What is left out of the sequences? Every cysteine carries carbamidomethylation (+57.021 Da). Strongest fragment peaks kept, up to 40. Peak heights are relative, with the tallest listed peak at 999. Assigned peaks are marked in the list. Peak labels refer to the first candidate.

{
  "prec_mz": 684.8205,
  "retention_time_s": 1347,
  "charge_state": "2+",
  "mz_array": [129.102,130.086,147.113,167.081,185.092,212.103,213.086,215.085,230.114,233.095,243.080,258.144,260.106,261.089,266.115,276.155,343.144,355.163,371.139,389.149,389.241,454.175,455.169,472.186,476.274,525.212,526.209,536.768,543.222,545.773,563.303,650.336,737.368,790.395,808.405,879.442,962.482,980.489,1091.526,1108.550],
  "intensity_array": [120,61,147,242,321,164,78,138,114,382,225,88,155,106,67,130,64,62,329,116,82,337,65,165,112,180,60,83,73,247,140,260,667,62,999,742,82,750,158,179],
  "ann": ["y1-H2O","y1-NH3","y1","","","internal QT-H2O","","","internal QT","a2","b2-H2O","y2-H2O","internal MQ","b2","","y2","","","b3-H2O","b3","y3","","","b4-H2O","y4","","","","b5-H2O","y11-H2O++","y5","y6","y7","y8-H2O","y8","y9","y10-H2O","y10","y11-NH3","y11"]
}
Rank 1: EMQTAASSSSLEK
Probability correct: 99%
PTMs: none; Precursor error: +1.9 ppm; Intensity explained: 80%; Order not fixed by the main ion series: E1-M2

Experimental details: Sample conditions: organism: Turritopsis sp; material: cyst; treatment: mechanical injury. Cleavage enzyme: trypsin. The instrument in this experiment was LTQ Orbitrap; ions were fragmented by HCD.